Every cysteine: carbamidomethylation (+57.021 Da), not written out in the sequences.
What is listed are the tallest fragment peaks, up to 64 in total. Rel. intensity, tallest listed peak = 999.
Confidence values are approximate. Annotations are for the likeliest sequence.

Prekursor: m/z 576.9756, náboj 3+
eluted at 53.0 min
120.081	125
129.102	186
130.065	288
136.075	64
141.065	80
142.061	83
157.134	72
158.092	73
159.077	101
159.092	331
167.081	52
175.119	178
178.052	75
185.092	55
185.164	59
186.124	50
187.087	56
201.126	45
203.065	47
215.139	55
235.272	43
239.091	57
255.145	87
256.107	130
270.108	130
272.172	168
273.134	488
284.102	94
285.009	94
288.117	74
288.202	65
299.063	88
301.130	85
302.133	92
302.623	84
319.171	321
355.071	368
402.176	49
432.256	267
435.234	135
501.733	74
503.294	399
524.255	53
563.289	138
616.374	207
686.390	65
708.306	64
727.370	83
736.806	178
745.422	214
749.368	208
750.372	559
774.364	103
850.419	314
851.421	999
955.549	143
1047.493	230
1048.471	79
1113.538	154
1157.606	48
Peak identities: 503.294 [y5], 319.171 [y3], 432.256 [y4], 745.422 [y7], 616.374 [y6], 175.119 [y1], 1113.538 [b11], 955.549 [y9], 270.108 [b3-H2O], 774.364 [b8], 159.077 [b2], 141.065 [b2-H2O], 288.117 [b3], 158.092 [y1-NH3], 1157.606 [y11]
Call: GTEVGKDSPLEIALGSR
How sure: 99%
PTMs: none
Elemental formula: C73H125N21O27
Intensity explained: 27%
Source protein: Dolichyl-phosphate-mannose--protein mannosyltransferase (ASPBRDRAFT_673745, A0A1L9UN27)
Protein positions: 327-343
Taxon: Aspergillus brasiliensis
Precursor neutral mass: 1727.905 Da
Residues the ladder does not order: G1-T2, V4-K6, D7-S8, P9-L10, G15-S16
Likely interfering peptide: NWTWQYPR/2 at m/z 575.78, with 272.172 [y2], 301.130 [b2], 402.176 [b3], 435.234 [y3], 563.289 [y4], 749.368 [y5], 850.419 [y6]

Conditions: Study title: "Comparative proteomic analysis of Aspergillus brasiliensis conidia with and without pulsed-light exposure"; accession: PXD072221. Derived from Aspergillus brasiliensis CBS 101740. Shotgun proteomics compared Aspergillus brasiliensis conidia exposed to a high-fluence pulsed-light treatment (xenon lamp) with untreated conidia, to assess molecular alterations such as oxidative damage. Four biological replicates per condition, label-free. The sample: strain: CBS 101740; material: conidia; treatment: untreated control; dose: 0 J/cm2. Proteins were digested with trypsin. The experiment used Q Exactive HF as its mass spectrometer.